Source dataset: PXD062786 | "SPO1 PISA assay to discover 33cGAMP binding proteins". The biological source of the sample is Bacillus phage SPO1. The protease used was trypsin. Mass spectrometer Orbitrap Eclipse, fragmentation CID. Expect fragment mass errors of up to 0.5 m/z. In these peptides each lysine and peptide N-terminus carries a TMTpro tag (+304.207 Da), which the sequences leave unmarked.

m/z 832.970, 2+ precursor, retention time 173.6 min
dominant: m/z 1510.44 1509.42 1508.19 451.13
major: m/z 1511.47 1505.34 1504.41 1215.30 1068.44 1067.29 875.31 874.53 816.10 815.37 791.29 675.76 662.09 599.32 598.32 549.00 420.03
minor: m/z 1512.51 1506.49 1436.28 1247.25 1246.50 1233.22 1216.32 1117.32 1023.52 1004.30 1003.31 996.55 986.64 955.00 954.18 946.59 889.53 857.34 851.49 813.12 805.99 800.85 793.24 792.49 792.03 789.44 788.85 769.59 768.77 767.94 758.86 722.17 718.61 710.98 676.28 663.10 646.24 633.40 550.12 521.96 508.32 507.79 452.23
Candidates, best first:
#1 DELEYLFK	99%
Chemical formula: C66[13C]14H123N11[15N]4O22
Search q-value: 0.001
Measured neutral mass: 1663.925 Da
Residues the ladder does not order: none
Peak identities: 420.03: b(1); 451.13: y(1); 452.23: y(1) iso1; 549.00: b(2); 598.32: y(2); 662.09: b(3); 663.10: b(3) iso1; 791.29: b(4); 857.34: y(4)-NH3; 874.53: y(4); 954.18: b(5); 955.00: b(5) iso1; 1003.31: y(5); 1067.29: b(6)